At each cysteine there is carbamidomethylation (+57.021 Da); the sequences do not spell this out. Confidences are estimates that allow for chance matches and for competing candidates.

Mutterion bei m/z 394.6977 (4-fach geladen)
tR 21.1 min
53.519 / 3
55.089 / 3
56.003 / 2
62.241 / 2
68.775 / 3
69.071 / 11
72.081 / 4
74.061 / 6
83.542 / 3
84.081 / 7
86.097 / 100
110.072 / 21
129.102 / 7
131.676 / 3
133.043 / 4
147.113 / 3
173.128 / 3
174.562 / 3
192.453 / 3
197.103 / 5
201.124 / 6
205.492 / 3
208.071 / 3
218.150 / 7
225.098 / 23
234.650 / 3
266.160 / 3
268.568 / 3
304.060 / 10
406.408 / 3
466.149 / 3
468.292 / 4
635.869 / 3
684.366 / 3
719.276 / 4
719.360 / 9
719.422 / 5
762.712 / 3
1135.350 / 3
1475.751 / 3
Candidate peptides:
#1 ISHTGVCHTDLHAK [probable, 90%]
Mods: only the fixed ones
Chemical formula: C66H106N22O21S
Theoretical neutral mass: 1574.7624 Da
Share of listed intensity explained: 69%
Bonds covered: 5 of 13
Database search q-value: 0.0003
Protein: alcohol dehydrogenase (CNAG_07745, J9VTL4)
Neutral mass: 1574.762 Da
Peak assignments:
- 86.097: Imm-L/I
- 225.098: internal SH
- 110.072: Imm-H
- 218.150: y2
- 129.102: y1-H2O
- 84.081: Imm-K-NH3
- 74.061: y1^2
- 201.124: b2
- 197.103: internal SH-CO
- 72.081: Imm-V
- 468.292: y4
- 133.043: Imm-C(cam)
- 147.113: y1
- 173.128: a2
- 684.366: y6
- 234.650: y4^2

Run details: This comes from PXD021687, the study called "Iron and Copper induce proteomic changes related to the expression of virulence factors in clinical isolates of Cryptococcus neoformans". Species: Cryptococcus neoformans VNI. The sample: strain: clinical isolate 2807 (VNI); material: cytoplasmic protein extract of yeast cells; medium: minimal medium. The enzyme used for digestion was trypsin. Acquisition was done on Q Exactive HF.